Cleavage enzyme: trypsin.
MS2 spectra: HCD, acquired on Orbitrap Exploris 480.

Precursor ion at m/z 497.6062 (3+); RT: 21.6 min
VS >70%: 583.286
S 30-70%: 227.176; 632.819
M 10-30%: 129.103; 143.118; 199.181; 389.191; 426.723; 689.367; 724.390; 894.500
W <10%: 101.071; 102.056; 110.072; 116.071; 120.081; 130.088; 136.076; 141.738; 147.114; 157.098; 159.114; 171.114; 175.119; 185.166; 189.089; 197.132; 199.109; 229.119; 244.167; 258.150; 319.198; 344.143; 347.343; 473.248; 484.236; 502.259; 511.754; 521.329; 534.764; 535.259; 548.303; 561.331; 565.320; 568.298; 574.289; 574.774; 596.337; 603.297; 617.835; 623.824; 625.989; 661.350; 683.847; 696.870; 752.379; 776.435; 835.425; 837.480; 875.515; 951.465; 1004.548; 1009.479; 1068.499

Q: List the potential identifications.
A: ILVPTDASEFSRR, confident, 99%

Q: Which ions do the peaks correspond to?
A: 175.119 (y1), 565.320 (y4), 426.723 (y7 2+), 484.236 (y8 2+), 1068.499 (y9), 534.764 (y9 2+), 583.286 (y10 2+), 389.191 (y10 3+), 632.819 (y11 2+), 689.367 (y12 2+), 227.176 (b2), 548.303 (y4-NH3), 574.289 (y10-H2O 2+), 574.774 (y10-NH3 2+), 623.824 (y11-H2O 2+), 199.181 (a2), 171.114 (int PT-CO), 199.109 (int PT), 102.056 (immonium E), 120.081 (immonium F)